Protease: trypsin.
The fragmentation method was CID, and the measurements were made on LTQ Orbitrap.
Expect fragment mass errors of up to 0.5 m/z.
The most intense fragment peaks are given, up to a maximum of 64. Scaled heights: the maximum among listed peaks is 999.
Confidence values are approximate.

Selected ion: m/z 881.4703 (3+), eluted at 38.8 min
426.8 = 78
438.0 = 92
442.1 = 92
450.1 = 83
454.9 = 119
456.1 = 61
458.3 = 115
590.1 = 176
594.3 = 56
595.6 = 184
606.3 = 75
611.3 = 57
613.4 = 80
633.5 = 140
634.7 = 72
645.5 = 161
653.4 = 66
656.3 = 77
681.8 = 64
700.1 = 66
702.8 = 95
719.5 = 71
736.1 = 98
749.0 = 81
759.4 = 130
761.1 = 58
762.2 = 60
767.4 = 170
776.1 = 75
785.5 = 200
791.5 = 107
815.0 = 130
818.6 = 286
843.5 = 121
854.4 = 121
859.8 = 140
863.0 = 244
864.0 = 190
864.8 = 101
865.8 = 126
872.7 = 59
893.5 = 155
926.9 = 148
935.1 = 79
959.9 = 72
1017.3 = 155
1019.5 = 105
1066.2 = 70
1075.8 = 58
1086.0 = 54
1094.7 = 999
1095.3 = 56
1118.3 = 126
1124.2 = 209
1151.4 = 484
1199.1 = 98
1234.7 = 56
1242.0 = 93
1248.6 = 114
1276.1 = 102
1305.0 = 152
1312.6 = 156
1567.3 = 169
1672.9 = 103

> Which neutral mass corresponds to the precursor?
2641.389 Da = 3 × (m/z − 1.00728).

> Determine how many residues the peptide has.
Residue count: 24.

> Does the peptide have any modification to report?
Yep: carbamidomethylation on C12.

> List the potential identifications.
{"GNVALGVNPLGC(+57.02)KQEVLNQIEYVK": 0.99}

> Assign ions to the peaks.
  893.5 y7
  1234.7 y10
  681.8 y11++
  854.4 y14++
  959.9 y16++
  1066.2 y18++
  1094.7 y19++
  1151.4 y20++
  791.5 y21+++
  611.3 b7
  1199.1 b22++
  1248.6 b23++
  594.3 b7-NH3

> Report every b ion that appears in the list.
b7, b22 and b23.

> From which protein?
trans-2-enoyl-CoA reductase (NAD(+)) (C8U37_11826, A0A2T5IEH6), residues 10 to 33.